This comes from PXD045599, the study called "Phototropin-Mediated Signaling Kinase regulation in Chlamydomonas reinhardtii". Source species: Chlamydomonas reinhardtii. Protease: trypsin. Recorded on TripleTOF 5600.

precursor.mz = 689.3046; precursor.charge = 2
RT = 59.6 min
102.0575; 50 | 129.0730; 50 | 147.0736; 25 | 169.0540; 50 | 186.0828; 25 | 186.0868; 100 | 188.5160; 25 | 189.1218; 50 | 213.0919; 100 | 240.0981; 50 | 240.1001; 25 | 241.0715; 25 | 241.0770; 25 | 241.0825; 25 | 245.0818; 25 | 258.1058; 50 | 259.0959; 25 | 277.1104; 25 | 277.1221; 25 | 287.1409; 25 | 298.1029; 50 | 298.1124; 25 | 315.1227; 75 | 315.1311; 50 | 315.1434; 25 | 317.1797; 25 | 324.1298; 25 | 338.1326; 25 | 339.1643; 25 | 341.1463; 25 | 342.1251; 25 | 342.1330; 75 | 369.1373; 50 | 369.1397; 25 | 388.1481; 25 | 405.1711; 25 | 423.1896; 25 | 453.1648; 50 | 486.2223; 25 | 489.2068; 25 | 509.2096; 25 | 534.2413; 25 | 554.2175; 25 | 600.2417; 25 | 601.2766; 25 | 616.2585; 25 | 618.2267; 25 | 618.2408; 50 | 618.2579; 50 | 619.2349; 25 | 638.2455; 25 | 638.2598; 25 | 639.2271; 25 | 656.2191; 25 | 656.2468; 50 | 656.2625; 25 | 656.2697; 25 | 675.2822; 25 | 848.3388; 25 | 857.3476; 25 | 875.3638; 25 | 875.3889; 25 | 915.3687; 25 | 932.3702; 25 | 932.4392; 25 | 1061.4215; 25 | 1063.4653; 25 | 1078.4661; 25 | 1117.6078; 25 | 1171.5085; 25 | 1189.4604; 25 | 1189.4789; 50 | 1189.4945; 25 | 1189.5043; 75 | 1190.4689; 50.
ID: GQEPDEFEEQVA - 0.99
Modified residues: none; Elemental formula: C58H84N14O25; Monoisotopic mass: 1376.5732 Da; Share of listed intensity explained: 19%; Organism: Chlamydomonas reinhardtii; Order taken from the database: G1-Q2, P4-E6, F7-E8, V11-A12
Fragment assignments:
186.0868: b(2)
189.1218: y(2)
298.1029: b(3)-NH3
315.1311: b(3)
656.2468: b(6)
317.1797: y(3)
638.2455: b(6)-H2O
639.2271: b(6)-NH3
932.3702: b(8)
1061.4215: b(9)
1063.4653: y(9)
1189.4604: b(10)